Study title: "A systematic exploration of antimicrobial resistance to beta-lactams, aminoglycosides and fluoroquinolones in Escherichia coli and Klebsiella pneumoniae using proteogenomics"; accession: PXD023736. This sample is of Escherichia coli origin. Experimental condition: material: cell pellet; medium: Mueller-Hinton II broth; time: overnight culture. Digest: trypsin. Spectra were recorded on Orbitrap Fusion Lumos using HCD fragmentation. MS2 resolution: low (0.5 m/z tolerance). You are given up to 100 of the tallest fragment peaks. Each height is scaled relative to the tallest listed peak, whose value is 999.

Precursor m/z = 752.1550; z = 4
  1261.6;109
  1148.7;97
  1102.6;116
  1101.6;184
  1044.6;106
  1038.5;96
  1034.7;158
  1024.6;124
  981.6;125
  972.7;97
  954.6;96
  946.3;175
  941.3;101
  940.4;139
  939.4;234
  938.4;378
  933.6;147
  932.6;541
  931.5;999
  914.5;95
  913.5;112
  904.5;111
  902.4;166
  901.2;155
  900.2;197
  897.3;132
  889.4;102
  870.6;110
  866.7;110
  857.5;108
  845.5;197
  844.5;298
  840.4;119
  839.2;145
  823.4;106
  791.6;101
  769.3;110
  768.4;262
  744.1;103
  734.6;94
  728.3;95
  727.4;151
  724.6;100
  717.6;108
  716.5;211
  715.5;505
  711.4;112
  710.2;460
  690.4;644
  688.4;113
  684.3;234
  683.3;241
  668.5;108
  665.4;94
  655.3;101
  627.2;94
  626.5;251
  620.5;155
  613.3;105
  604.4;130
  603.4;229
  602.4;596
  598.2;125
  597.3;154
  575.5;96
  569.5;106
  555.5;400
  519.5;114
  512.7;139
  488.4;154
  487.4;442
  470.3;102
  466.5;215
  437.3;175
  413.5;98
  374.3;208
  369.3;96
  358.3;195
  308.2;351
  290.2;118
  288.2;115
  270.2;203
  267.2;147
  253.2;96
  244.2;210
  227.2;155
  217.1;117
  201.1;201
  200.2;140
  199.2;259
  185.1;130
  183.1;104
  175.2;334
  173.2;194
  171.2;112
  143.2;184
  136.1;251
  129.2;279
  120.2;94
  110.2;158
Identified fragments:
* 110.2 = immonium H
* 171.2 = b2
* 175.2 = y1
* 290.2 = b3-18
* 308.2 = b3
* 374.3 = y3
* 437.3 = b4
* 487.4 = y4
* 488.4 = y4+i
* 597.3 = b5
* 602.4 = y5
* 603.4 = y5+i
* 690.4 = y18(3+)
* 710.2 = b6
* 711.4 = b6+i
* 715.5 = y6
* 716.5 = y6+i
* 823.4 = b7
* 844.5 = y7
* 845.5 = y7+i
* 900.2 = y16(2+) or y23(3+)
* 931.5 = y8
* 932.6 = y8+i
* 938.4 = b8
* 939.4 = b8+i
* 981.6 = b17(2+)
* 1034.7 = y18(2+)
* 1044.6 = y9
* 1101.6 = y10
* 1102.6 = y10+i
* 1148.7 = y20(2+)
Likeliest peptide: VAHEC(cam)ILDIRPLKEETGISELDIAKR
Confidence: very strong, 99%
Chemical formula: C130H221N37O42S
Calculated monoisotopic mass: 3004.6016 Da
Intensity explained: 47%
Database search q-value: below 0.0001
Taxon: Escherichia coli
Neutral mass: 3004.591 Da